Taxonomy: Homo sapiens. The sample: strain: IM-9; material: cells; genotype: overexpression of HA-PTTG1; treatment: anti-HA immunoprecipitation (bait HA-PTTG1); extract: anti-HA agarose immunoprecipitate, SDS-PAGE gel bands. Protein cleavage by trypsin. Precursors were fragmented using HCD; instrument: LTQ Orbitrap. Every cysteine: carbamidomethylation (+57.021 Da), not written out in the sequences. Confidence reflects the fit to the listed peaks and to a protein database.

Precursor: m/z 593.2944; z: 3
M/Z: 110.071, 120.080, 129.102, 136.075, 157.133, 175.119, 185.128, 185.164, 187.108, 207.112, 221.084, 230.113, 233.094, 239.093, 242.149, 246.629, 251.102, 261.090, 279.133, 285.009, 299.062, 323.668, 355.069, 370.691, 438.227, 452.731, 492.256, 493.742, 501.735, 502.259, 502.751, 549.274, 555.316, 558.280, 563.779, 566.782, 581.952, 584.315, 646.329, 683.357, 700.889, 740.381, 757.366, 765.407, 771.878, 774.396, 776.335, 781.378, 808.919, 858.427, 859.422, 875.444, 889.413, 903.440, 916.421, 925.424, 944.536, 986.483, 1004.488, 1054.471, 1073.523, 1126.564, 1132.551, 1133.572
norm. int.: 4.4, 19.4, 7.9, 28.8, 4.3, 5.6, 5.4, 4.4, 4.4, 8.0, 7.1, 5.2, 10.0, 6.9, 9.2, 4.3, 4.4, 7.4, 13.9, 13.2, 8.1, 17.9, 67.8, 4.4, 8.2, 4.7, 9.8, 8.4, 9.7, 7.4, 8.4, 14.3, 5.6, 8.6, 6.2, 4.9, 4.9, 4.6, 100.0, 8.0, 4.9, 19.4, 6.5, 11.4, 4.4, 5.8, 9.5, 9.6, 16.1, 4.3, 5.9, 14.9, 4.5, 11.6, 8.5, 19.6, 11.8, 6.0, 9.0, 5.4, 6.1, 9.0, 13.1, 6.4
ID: RPPFGQGYTQPGPGYR 0.99
Calculated monoisotopic mass: 1776.8696 Da
Error: -4.6 ppm
Backbone bonds with an ion: 8 of 15
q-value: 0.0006
From protein: Protein TFG (TFG, Q92734)
Species: Homo sapiens
Order taken from the database: R1-Q6, P13-Y15
Annotation: 175.119 -> y1, 492.256 -> y4, 246.629 -> y4^2, 549.274 -> y5, 646.329 -> y6, 323.668 -> y6^2, 774.396 -> y7, 875.444 -> y8, 438.227 -> y8^2, 683.357 -> b6, 740.381 -> b7, 370.691 -> b7^2, 903.440 -> b8, 1004.488 -> b9, 502.751 -> b9^2, 1132.551 -> b10, 566.782 -> b10^2, 757.366 -> y7-17, 858.427 -> y8-17, 986.483 -> b9-18, 493.742 -> b9-18^2, 230.113 -> internal TQ, 120.080 -> F immonium, 136.075 -> Y immonium